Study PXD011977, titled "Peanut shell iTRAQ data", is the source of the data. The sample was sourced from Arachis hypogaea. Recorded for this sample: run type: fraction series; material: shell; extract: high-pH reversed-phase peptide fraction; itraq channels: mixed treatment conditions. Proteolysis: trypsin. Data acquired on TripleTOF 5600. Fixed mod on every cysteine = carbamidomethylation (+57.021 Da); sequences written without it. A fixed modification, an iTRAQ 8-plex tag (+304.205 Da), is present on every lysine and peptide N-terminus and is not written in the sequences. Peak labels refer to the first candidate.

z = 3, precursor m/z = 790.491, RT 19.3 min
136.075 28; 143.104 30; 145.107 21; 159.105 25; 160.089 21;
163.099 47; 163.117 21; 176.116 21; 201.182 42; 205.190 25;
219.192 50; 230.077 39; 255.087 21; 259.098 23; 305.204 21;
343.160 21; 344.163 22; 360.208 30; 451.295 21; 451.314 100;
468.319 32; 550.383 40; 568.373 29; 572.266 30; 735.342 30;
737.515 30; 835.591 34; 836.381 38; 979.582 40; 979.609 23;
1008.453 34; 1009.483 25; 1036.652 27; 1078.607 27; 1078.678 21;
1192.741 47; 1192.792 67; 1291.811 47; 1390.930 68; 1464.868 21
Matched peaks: y1+ +K (451.314) | y2+ +V (550.383) | y7+ (979.582) | b1+ +K (737.515) | b6+ (1192.792) | b8+ +VV (1390.930)
Hits:
* KVVTVGVVGGSDLVK (highly likely, 90%)
Modifications: only the fixed ones
Elemental formula: C86[13C]21H189N26[15N]3O29
Share of listed intensity explained: 26%
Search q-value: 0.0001